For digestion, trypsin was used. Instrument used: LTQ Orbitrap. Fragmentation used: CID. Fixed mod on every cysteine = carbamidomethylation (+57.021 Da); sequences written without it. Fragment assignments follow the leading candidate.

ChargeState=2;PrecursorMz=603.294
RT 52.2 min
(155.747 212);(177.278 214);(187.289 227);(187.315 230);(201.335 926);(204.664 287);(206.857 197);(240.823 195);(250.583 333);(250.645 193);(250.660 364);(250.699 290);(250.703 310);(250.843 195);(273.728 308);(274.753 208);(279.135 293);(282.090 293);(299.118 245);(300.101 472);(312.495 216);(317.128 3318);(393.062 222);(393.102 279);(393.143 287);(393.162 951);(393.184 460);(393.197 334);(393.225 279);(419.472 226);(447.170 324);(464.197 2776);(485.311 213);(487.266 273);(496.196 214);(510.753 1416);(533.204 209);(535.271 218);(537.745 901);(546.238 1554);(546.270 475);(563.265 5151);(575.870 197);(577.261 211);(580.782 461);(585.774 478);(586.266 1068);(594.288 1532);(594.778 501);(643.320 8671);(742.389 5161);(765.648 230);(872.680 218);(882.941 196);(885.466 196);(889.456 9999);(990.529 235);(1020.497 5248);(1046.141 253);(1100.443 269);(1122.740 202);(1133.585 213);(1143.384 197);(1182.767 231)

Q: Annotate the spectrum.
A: y4 546.270; y5 643.320; y6 742.389; y7 889.456; y8 1020.497; y8²⁺ 510.753; b3 317.128; b4 464.197; b5 563.265; b9²⁺ 537.745; b3-H2O 299.118; b3-NH3 300.101; b4-NH3 447.170; b5-NH3 546.238; a5 535.271; precursor-H2O²⁺ 594.288; precursor-NH3²⁺ 594.778

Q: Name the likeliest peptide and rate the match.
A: NAMFVPHYNL
Match confidence: 0.99
Alternative assignments: none close

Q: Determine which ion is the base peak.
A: The m/z 889.456 peak is y7, meaning the last 7 residues (FVPHYNL), charge 1+.

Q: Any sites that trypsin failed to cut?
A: It has none.

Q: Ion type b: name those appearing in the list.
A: b3, b4, b5 and b9.